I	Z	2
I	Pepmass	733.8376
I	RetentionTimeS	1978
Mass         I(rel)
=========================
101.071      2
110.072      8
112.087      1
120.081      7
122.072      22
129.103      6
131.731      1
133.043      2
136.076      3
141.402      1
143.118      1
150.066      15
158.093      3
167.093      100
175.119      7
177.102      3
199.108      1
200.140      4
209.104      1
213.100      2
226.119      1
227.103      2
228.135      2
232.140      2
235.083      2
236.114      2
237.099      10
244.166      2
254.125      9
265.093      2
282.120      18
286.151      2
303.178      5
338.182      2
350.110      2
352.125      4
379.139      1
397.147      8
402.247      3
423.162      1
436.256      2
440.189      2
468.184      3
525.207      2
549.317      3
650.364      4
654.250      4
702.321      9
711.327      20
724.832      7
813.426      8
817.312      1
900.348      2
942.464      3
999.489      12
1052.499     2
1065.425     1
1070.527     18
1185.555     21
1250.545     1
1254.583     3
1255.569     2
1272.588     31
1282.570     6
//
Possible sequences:
1. H(+57.02)SDAGEYTFVAGR - 0.60
2. (+57.02)-HSDAGEYTFVAGR - 0.30
Peaks accounted for, assuming the first:
167.093 a1
1272.588 y12
1185.555 y11
282.120 b2
1070.527 y10
999.489 y9
254.125 a2
397.147 b3
813.426 y7
110.072 H immonium
175.119 y1
724.832 prec-H2O^2
120.081 F immonium
303.178 y3
654.250 b6
650.364 y6
402.247 y4
549.317 y5
468.184 b4
158.093 y1-NH3
1254.583 y12-H2O
136.076 Y immonium
942.464 y8
232.140 y2
228.135 internal VAG
900.348 b8-H2O
286.151 y3-NH3
1255.569 y12-NH3
440.189 a4
525.207 b5
379.139 b3-H2O
1065.425 b9
112.087 R-NH3 immonium
817.312 b7

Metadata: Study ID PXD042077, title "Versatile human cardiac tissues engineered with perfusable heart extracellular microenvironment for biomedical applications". The biological source of the sample is Sus scrofa domesticus. Decellularized porcine heart extracellular matrix (HEM) hydrogel, used as a scaffold for engineered human cardiac tissues, was profiled by bottom-up proteomics. The design tests reproducibility across production batches from one donor (A#1–A#3) and across different donor hearts (A, B, C). Sample conditions: material: decellularized heart extracellular matrix hydrogel. The proteins had been digested by trypsin. Setup: Q Exactive HF, HCD.